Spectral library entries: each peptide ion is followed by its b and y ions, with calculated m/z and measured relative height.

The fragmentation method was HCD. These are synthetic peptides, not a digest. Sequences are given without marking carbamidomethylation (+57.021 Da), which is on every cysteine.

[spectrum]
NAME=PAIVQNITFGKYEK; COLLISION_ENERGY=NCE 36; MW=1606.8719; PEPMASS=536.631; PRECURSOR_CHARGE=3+
147.113|20% "y1"
169.097|82% "b2"
276.155|12% "y2"
282.181|71% "b3"
312.671|3% "y5^2+"
381.250|52% "b4"
386.205|11% "y6^2+"
436.729|8% "y7^2+"
439.219|42% "y3"
509.308|46% "b5"
550.293|2% "y9^2+"
567.314|14% "y4"
614.322|3% "y10^2+"
623.351|54% "b6"
624.335|72% "y5"
663.856|4% "y11^2+"
720.398|3% "y12^2+"
736.435|6% "b7"
771.404|64% "y6"
872.451|100% "y7"
985.535|13% "y8"
1099.578|16% "y9"
1227.637|5% "y10"
1326.705|2% "y11"

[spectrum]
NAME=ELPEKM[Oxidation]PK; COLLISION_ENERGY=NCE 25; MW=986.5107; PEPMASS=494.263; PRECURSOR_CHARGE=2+
147.113|1% "y1"
243.134|10% "b2"
244.166|3% "y2"
373.199|100% "y6^2+"
391.201|2% "y3"
429.741|10% "y7^2+"
519.296|4% "y4"
648.339|3% "y5"
745.391|41% "y6"

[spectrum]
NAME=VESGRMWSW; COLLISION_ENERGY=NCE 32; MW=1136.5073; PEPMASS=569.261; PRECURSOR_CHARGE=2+
205.097|70% "y1"
229.118|23% "b2"
292.129|19% "y2"
529.273|6% "b5"
660.313|5% "b6"
822.372|8% "y6"
846.393|14% "b7"
909.404|100% "y7"
1038.446|28% "y8"

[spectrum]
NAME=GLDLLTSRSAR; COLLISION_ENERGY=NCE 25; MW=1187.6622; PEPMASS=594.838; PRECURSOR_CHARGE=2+
171.113|3% "b2"
175.119|14% "y1"
286.140|7% "b3"
333.188|3% "y3"
395.730|2% "y7^2+"
399.224|4% "b4"
452.272|100% "y8^2+"
472.264|3% "b9^2+"
509.786|6% "y9^2+"
512.308|3% "b5"
677.369|4% "y6"
790.453|2% "y7"
856.489|4% "b8"
1014.558|11% "b10"